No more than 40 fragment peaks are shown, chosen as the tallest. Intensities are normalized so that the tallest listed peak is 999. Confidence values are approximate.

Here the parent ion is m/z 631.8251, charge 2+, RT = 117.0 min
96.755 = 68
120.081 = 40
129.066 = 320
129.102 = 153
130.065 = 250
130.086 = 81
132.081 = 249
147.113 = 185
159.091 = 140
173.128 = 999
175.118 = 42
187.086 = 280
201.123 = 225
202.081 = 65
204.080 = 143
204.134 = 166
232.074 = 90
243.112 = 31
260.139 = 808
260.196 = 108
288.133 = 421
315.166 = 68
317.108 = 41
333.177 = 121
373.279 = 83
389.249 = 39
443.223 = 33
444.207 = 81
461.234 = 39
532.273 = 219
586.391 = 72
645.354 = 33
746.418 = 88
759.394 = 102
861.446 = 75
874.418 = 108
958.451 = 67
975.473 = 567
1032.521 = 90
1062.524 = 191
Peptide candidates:
  SISNDC[Carbamidomethyl]GGVIIK [99%]
Modifications: carbamidomethylation on C6
Error: +1.6 ppm
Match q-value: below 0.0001
Measured neutral mass: 1261.636 Da
Residues the ladder does not order: S1-I2, S3-N4, G7-V9
Fragment annotation:
| m/z | ion |
|---|---|
| 147.113 | y1 |
| 260.196 | y2 |
| 373.279 | y3 |
| 586.391 | y6 |
| 746.418 | y7 |
| 861.446 | y8 |
| 1062.524 | y10 |
| 201.123 | b2 |
| 129.102 | y1-H2O |
| 130.086 | y1-NH3 |
| 958.451 | y9-NH3 |
| 173.128 | a2 |
| 315.166 | int(ISN) |
| 317.108 | int(SND) |
Probable co-eluting peptide: TWTDNIAQEGK, charge 2, m/z 631.80; its peaks: y2 204.134, b2 288.133, y3 333.177, y4 461.234, y5 532.273, y6 645.354, y7 759.394, y8 874.418, y9 975.473

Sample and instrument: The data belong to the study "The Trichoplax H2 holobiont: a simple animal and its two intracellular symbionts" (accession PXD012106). Sampled organism(s): Trichoplax sp. H2. Experimental condition: material: whole animals. The digestion used trypsin. Acquisition details: instrument Q Exactive, fragmentation HCD.